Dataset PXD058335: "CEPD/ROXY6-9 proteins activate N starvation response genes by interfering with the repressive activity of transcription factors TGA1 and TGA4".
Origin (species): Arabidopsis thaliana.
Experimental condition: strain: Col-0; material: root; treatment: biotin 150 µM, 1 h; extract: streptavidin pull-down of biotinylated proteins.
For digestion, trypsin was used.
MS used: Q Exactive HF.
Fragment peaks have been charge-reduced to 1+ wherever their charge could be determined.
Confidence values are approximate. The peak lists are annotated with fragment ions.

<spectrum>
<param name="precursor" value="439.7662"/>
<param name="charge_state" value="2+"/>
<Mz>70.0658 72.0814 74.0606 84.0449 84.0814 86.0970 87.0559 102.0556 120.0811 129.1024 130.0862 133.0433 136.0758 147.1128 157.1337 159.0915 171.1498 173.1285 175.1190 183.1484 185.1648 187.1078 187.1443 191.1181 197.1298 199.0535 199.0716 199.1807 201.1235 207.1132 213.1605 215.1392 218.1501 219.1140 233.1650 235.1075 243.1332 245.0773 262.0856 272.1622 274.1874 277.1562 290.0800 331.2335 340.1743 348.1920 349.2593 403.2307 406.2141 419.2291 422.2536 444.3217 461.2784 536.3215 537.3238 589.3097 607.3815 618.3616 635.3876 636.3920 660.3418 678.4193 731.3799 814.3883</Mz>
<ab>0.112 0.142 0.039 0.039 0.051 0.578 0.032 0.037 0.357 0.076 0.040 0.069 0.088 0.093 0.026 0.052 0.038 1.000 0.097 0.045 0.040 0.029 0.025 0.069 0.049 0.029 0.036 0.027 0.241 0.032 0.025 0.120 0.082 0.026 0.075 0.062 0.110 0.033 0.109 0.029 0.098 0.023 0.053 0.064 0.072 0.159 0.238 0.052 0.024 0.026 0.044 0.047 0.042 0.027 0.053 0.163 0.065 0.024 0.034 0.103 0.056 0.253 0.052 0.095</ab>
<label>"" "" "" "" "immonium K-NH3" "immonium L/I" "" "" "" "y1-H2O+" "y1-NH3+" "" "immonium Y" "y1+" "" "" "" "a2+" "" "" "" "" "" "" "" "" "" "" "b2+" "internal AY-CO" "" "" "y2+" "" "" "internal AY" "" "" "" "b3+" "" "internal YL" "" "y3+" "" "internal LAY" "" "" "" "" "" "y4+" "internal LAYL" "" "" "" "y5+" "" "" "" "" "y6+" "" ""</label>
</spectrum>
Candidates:
  SLAYLLAK (0.90)
Modifications: none | Chemical formula: C42H71N9O11 | Error: -10.8 ppm | Bond coverage: 6 of 7